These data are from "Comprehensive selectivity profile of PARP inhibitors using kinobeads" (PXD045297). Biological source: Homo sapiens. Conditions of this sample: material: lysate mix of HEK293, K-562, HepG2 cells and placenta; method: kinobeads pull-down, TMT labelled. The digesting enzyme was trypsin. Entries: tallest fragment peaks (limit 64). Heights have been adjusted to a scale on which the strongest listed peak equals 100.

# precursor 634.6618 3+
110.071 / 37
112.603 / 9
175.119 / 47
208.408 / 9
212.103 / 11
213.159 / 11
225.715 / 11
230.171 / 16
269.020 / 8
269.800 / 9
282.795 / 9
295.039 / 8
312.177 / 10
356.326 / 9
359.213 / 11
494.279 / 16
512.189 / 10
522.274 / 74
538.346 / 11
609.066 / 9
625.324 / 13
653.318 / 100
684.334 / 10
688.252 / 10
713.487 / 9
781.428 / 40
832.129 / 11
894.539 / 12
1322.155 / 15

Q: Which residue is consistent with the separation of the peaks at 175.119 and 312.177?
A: Gap: 137.058 | Match: histidine (H) | Residue mass: 137.059

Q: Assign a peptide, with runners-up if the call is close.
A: [+229.1629]-EYMPNGSLNELLHR
Confidence in the match: confident
Also possible: none

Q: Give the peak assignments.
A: 175.119: y1, 312.177: y2, 538.346: y4, 781.428: y6, 359.213: b1, 522.274: b2, 653.318: b3, 494.279: a2, 212.103: int(PN), 110.071: Imm-H, 230.171: whole tag

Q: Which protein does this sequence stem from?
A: Receptor-interacting serine/threonine-protein kinase 2 (RIPK2, O43353), residues 96 to 109.

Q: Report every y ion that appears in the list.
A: y1, y2, y4 and y6.

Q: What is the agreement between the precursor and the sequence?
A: With a calculated m/z of 634.6629, the error comes to -1.7 ppm.

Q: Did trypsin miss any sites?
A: None.